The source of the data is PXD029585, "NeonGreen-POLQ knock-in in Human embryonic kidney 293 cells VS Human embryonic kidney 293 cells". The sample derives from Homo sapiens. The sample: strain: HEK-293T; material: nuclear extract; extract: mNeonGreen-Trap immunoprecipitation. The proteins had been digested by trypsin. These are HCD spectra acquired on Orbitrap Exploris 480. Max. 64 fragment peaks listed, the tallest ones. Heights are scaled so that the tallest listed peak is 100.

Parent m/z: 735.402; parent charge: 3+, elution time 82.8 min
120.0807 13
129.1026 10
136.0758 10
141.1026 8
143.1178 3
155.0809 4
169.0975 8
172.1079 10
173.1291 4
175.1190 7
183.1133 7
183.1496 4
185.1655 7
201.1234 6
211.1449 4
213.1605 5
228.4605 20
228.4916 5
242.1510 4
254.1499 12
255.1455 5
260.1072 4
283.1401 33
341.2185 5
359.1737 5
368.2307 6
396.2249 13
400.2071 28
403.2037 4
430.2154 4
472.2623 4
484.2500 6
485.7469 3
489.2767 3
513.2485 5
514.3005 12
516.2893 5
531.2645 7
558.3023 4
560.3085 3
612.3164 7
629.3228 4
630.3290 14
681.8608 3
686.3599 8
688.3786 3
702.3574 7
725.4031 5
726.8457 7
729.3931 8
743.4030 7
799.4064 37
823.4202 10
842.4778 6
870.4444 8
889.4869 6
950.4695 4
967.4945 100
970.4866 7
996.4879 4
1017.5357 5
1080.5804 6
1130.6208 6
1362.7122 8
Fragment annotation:
- int PA-CO, 141.10
- int PG, 155.08
- int PA, 169.10
- a2+, 173.13
- y1+, 175.12
- b2-H2O+, 183.11
- int LP-CO, 183.15
- int VL-CO, 185.17
- b2+, 201.12
- int LP, 211.14
- int VL, 213.16
- int QL, 242.15
- b3-H2O+, 254.15
- int VCG, 260.11
- int PGQ, 283.14
- int VCGV, 359.17
- int LPGQ, 396.22
- y8++, 400.21
- y4+, 403.20
- y10++, 484.25
- b6-H2O+, 513.25
- y5+, 516.29
- b6+, 531.26
- b7-H2O+, 612.32
- b7+, 630.33
- y14++, 681.86
- y7+, 702.36
- b8+, 729.39
- y8+, 799.41
- b9+, 842.48
- y9+, 870.44
- y10-NH3+, 950.47
- y10+, 967.49
- y11+, 1080.58
- y14+, 1362.71
Sequences that fit:
* VTAVCGVVLPGQLPAPGELGGNR (confidence 0.99)
Chemical formula: C96H162N28O29S | Bonds covered: 13 of 22 | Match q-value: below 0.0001 | From protein: Midasin (MDN1, Q9NU22) | Location: 267-289 | Residues the ladder does not order: V1-T2, A3-G6, P10-Q12, G17-E18, G20-N22